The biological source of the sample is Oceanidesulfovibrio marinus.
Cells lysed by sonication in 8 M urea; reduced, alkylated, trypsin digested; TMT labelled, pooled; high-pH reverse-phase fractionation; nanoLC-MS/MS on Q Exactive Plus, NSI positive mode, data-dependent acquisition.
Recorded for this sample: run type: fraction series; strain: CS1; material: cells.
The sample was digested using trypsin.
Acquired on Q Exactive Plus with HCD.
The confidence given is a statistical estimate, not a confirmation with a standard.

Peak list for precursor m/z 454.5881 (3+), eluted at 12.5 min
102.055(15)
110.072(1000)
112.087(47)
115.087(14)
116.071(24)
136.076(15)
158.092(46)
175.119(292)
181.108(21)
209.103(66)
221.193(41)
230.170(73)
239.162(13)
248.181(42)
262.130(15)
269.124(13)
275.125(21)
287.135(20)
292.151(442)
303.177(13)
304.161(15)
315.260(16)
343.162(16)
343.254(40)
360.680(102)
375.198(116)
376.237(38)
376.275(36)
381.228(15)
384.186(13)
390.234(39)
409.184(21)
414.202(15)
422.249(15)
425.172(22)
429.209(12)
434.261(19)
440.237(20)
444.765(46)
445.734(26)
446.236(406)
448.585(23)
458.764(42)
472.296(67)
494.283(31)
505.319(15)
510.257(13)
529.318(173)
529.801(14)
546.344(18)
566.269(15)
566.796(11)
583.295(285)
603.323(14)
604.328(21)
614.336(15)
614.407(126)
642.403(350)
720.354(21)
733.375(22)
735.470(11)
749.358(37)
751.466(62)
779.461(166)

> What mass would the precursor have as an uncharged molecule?
M = (m/z − 1.00728) × 3 = 1360.742 Da.

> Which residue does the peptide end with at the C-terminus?
Arginine, R.

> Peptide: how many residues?
Peptide length = 10 residues.

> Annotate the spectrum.
imm(E) 102.055, imm(H) 110.072, imm(R-NH3) 112.087, y1-NH3 158.092, y1 175.119, internal HA-CO 181.108, internal HA 209.103, cleaved tag 230.170, internal HH 275.125, y2-NH3 287.135, y5++ 292.151, y2 304.161, a1 315.260, b1 343.254, y6++ 360.680, y3 375.198, b5-H2O++ 381.228, b5++ 390.234, internal HAAE 409.184, y4-NH3 429.209, y8++ 445.734, y4 446.236, parent-H2O+++ 448.585, b6++ 458.764, b2 472.296, b7++ 494.283, y9++ 510.257, b3 529.318, b8++ 529.801, y5-NH3 566.269, y5 583.295, a4 614.407, b4 642.403, y6 720.354, a5 751.466, b5 779.461

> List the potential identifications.
(tmt)-LEGLHHAAER
Confidence: 0.99

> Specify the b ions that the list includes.
b1, b2, b3, b4, b5, b6, b7 and b8.

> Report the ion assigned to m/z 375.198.
That peak, m/z 375.198, is y3: the last 3 residues (AER), charge 1+.